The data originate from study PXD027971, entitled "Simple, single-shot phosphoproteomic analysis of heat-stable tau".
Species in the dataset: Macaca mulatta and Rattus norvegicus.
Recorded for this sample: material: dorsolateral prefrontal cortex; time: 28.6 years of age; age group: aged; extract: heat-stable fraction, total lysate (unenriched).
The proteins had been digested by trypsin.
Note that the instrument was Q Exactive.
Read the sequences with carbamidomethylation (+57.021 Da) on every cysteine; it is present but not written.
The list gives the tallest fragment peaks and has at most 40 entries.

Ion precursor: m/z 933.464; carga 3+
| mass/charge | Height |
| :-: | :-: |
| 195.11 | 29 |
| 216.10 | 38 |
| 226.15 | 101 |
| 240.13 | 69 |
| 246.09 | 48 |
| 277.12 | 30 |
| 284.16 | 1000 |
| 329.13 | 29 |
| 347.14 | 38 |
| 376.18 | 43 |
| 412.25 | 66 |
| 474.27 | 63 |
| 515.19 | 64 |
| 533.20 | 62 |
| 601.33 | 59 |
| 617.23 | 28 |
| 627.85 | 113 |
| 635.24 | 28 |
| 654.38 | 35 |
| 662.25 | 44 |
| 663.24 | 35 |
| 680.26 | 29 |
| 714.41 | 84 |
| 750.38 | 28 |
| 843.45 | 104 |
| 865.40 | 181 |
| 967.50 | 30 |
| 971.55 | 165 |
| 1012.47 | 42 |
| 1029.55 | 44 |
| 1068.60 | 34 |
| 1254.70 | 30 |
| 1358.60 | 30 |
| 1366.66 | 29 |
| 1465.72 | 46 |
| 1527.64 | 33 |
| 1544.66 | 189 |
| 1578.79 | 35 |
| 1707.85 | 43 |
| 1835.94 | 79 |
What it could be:
#1 ADMNTFPTFKFEDPKFEVIEKPPA	90%
Share of listed intensity explained: 71%
Stretches of unproven order: A1-T5, P7-D13, P14-K15, F16-V18, I19-E20, P22-A24
Peak identities: internal PP 195.11; internal NT 216.10; internal PK 226.15; internal MN 246.09; internal FE 277.12; y3 284.16; internal MNT-H2O 329.13; internal MNT 347.14; internal FEV 376.18; y4 412.25; internal PTFK 474.27; b5-H2O 515.19; b5 533.20; internal PKFEV 601.33; y11^2+ 627.85; y6 654.38; b6-H2O 662.25; b6-NH3 663.24; b6 680.26; internal PKFEVI 714.41; internal PTFKFE 750.38; y9 1029.55; y11 1254.70; b13-NH3 1527.64; b13 1544.66